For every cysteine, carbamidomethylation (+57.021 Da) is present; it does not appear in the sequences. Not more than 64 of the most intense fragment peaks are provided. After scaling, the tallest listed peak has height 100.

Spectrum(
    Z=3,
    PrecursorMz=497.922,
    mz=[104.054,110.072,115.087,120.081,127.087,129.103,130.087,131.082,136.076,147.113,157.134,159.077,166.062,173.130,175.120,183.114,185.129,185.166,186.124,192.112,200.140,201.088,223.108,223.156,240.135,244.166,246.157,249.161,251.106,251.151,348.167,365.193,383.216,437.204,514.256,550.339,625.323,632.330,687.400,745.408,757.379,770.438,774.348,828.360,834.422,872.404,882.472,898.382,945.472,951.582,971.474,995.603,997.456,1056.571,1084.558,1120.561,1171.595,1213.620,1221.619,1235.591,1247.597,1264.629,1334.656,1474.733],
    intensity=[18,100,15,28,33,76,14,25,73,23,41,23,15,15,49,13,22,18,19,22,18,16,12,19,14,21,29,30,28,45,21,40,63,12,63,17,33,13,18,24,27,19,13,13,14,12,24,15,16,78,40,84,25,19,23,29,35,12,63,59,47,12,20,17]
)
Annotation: -
Sequence: no reliable match
Neutral mass: 1490.744 Da

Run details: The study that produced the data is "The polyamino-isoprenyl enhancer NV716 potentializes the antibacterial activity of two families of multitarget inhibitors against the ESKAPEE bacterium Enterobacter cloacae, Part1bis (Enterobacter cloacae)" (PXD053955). The sample was obtained from Enterobacter cloacae. Sample details: strain: ATCC 23355; material: cell lysate; extract: streptavidin enrichment of click-labelled proteins. The sample was digested using trypsin. The data come from Q Exactive Plus. Charge deconvolution was applied to those fragments whose charge was readable.